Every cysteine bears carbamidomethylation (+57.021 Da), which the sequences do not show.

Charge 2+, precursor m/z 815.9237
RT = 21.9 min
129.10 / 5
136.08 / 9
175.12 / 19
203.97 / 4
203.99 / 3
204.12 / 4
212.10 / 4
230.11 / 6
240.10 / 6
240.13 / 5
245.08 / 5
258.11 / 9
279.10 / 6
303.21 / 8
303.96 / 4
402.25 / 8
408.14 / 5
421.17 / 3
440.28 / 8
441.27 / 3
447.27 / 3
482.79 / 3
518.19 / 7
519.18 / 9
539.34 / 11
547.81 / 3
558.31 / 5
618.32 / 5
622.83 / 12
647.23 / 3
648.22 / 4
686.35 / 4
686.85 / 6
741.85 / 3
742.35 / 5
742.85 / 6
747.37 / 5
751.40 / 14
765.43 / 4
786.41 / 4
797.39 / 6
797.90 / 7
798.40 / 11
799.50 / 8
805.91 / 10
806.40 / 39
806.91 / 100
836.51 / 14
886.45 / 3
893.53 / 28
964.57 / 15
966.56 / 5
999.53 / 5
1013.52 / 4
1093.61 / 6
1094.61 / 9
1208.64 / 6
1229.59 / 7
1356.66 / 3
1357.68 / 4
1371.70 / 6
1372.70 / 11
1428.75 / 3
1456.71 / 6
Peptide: EKEEVIRESENIR
Conf.: secure, 99%
Modifications: none | Elemental formula: C67H115N21O26 | Monoisotopic mass: 1629.8322 Da | Error: +0.4 ppm | Share of listed intensity explained: 14% | Bond coverage: 7 of 12 | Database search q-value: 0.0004 | From protein: Titin (Ttn, A2ASS6) | Location: 6534-6546 | Residues whose order the peaks leave open: K2-E3, V5-R7, S9-E10, N11-I12
What each peak is:
y1: 175.12
b2-H2O: 240.13
y3: 402.25
y9²⁺: 558.31
y5: 618.32
y10²⁺: 622.83
y6: 747.37
y12²⁺: 751.40
b8: 1013.52
Probable second peptide in the scan: QEYDEAGPSIVHRK (2+), giving b2 258.11, y2 303.21, b3 421.17, y3 440.28, y4 539.34, y7 836.51, y8 893.53, y9 964.57, y10 1093.61, y11 1208.64, y12 1371.70

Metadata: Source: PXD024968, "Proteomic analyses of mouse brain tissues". Biological source: Mus musculus. Proteins were digested with trypsin. The measurements used Q Exactive HF as the mass spectrometer and HCD for fragmentation.